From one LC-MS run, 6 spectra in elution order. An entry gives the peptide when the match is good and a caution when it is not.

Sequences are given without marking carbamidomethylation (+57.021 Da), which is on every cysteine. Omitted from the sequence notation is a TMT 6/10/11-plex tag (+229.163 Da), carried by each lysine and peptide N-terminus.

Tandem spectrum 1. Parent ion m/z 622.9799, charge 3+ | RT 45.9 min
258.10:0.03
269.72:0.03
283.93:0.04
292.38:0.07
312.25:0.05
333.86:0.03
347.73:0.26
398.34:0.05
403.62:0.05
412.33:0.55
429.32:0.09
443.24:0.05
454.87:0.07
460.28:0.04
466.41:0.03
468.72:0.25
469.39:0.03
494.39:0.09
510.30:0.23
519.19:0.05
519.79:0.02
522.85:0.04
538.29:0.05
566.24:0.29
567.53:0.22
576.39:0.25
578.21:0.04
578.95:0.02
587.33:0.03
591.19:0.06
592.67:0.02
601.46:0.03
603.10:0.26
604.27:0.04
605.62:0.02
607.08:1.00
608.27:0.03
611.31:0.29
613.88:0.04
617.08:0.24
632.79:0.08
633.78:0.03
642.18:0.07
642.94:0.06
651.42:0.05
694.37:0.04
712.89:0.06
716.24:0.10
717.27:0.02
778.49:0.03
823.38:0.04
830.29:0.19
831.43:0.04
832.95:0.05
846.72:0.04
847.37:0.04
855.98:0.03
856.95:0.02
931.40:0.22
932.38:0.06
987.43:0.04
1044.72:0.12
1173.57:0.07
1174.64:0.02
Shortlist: {"AQHQELTNICMHR": "99%"}
Chemical formula: C74[13C]4H128N25[15N]O23S2 | Mass error: -0.7 ppm | Order not fixed by the main ion series: A1-Q2, H12-R13
Peak identities:
ion	m/z
y2	312.25
y3	443.24
y4	603.10
y5	716.24
y6	830.29
y7	931.40
y7^2	466.41
y9	1173.57
y9^2	587.33
y10^2	651.42
b2	429.32
b3	566.24
b4	694.37
b4^2	347.73
b5	823.38
b5^2	412.33
b6^2	468.72
b7^2	519.19
b8^2	576.39
b9^2	632.79
b10^2	712.89
b11^2	778.49
b7-H2O^2	510.30
b8-H2O^2	567.53
a3	538.29
p-H2O^3	617.08
y4 M+1	604.27
y5 M+1	717.27
y6 M+1	831.43
y7 M+1	932.38
y9 M+1	1174.64

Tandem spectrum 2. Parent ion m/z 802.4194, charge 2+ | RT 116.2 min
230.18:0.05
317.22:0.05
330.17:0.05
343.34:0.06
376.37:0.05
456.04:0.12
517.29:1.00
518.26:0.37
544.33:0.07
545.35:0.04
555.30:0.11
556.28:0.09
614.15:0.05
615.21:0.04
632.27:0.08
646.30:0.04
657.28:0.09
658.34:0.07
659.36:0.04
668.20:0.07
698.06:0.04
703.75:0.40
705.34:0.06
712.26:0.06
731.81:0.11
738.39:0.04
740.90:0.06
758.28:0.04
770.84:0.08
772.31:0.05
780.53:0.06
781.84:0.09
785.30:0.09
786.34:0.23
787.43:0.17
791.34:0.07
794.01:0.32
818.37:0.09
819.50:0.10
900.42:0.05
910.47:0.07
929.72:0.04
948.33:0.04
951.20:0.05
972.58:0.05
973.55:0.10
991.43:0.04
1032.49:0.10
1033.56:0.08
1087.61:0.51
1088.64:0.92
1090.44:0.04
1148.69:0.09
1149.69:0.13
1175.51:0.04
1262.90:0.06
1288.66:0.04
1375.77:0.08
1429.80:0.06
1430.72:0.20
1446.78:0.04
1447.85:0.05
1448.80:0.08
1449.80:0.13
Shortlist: {"SLNLEWN(+0.98)GLGDR": "99%"}
Chemical formula: C67[13C]4H111N18[15N]O23 | Mass error: +2.4 ppm | Order not fixed by the main ion series: L2-N3, G8-D11
Peak identities:
ion	m/z
y5	517.29
y6	632.27
y7	818.37
b1	317.22
b3	544.33
b4	657.28
b5	786.34
b6	972.58
b7	1087.61
b11	1429.80
y3-NH3	330.17
y6-H2O	614.15
y5 M+1	518.26

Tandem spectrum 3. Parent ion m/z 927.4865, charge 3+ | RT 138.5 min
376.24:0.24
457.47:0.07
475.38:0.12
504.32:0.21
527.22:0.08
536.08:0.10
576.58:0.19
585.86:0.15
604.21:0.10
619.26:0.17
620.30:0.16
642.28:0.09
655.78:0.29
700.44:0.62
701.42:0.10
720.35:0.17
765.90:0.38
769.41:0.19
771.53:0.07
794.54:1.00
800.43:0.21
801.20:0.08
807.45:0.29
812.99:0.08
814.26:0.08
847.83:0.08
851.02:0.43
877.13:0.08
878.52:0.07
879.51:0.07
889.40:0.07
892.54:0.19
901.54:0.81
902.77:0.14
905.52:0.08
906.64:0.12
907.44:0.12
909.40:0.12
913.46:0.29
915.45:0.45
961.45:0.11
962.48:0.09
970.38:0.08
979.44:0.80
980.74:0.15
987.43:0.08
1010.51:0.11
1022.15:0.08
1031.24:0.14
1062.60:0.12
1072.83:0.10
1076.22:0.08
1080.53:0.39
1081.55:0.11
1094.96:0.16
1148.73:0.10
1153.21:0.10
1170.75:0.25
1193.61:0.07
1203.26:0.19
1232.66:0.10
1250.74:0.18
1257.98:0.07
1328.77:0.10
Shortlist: {"SATDPVIGTVSAAMGLTGDSTDQK": "99%"}
Chemical formula: C111[13C]8H200N28[15N]2O43S | Mass error: +2.2 ppm | Order not fixed by the main ion series: S1-D4, P5-V6, T9-V10, S11-A12, G18-D19
Peak identities:
ion	m/z
y1	376.24
y2	504.32
y3	619.26
y4	720.35
y5	807.45
y7	979.44
y8	1080.53
y9	1193.61
y10	1250.74
b4	604.21
b6	800.43
b7	913.46
b7^2	457.47
b8	970.38
b10	1170.75
b12	1328.77
b13^2	700.44
b14^2	765.90
b15^2	794.54
b16^2	851.02
b17^2	901.54
b19^2	987.43
b20^2	1031.24
b23^2	1203.26
y6-NH3	905.52
y7-H2O	961.45
b17-H2O^2	892.54
b20-H2O^2	1022.15
y23^2 or y10-H2O	1232.66

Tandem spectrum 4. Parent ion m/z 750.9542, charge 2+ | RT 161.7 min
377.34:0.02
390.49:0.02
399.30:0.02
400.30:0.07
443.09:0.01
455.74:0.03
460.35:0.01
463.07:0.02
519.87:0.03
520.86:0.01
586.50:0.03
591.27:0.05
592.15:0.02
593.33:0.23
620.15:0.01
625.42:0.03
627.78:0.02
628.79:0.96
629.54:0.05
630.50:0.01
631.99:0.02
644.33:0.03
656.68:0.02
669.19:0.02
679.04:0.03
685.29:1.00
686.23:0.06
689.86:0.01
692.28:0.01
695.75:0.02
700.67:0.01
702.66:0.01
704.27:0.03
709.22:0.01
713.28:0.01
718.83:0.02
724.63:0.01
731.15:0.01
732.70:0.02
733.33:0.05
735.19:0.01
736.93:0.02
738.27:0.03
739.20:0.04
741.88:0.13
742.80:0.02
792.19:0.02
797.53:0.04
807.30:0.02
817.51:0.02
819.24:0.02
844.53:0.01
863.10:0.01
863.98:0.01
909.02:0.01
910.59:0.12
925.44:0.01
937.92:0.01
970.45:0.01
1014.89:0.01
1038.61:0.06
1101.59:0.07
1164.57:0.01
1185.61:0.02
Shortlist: {"AVPQTAIQFALL": "90%"}
Chemical formula: C68[13C]4H118N15[15N]O18 | Mass error: +1.6 ppm | Order not fixed by the main ion series: A1-V2, P3-Q4, T5-A6, F9-L12
Peak identities:
ion	m/z
y5	591.27
y10	1101.59
b2	400.30
b4	625.42
b6	797.53
b7	910.59
b8	1038.61
p-H2O^2	741.88
y5 M+1	592.15

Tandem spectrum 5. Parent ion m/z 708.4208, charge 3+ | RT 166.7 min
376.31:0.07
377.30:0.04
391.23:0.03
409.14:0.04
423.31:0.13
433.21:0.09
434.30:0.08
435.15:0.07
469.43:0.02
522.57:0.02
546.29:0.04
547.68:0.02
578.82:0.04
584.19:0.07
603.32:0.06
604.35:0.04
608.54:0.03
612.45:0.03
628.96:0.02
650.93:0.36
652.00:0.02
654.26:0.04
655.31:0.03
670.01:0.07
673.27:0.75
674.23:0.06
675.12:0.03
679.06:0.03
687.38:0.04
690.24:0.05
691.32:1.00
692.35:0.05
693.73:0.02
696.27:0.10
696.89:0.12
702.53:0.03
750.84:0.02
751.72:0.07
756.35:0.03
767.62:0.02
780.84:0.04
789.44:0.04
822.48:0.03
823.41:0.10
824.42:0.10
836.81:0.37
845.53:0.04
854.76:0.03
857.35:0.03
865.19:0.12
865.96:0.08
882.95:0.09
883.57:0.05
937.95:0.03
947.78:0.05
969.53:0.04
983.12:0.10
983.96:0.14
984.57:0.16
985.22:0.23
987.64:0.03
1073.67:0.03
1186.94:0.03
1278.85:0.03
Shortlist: {"EGPVVLLILDGYGIGK with a sodium ion in place of a proton (+21.982 Da); the site is not settled": "40%", "another sequence or form": "60%"}
Peak identities:
ion	m/z
y1	376.31
y2	433.21
y3	546.29
y4	603.32
y6	823.41
y12^2	756.35
y15^2	882.95
b6	824.42
b10^2	650.93
b13^2	789.44
b14-H2O^2	836.81

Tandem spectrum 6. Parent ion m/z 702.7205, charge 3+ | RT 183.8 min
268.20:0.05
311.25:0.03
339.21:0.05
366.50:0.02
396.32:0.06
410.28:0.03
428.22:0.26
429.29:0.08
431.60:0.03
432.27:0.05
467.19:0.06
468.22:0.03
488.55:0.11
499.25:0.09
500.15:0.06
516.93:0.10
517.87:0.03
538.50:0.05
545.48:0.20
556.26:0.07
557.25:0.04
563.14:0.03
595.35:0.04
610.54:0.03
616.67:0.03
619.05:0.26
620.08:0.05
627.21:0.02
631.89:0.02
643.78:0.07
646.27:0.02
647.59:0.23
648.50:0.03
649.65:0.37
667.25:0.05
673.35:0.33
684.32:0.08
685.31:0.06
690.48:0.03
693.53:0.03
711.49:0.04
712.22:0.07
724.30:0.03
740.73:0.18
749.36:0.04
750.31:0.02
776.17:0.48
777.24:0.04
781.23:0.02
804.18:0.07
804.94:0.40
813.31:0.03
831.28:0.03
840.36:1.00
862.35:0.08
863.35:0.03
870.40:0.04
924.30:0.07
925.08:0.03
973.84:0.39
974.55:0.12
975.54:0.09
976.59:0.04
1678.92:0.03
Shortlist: {"SFVSVILGGFGEGAGAPAVAA": "90%"}
Chemical formula: C94[13C]4H153N22[15N]O28 | Mass error: +1.7 ppm | Order not fixed by the main ion series: S1-V5, P17-V19
Peak identities:
ion	m/z
y5	428.22
y6	499.25
y7	556.26
y8	627.21
y9	684.32
y10	813.31
y11	870.40
b5	749.36
b6	862.35
b7^2	488.55
b8^2	516.93
b9^2	545.48
b10^2	619.05
b11^2	647.59
b13^2	740.73
b14^2	776.17
b16	1678.92
b16^2	840.36
b19^2	973.84
y5-H2O	410.28
y5 M+1	429.29
b5 M+1	750.31
b6 M+1	863.35

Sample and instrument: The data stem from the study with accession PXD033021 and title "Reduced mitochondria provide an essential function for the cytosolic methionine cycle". Material from Paratrimastix pyriformis was analysed. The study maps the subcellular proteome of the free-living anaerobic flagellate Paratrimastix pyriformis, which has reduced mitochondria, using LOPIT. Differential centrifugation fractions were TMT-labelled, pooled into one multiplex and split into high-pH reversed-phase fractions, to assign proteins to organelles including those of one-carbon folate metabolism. Experimental condition: material: cells; tmt channels: differential centrifugation subcellular fractions (LOPIT). Digestion: trypsin. Fragment spectra were generated by CID and measured on Orbitrap Fusion. Fragment m/z values are accurate only to about 0.5.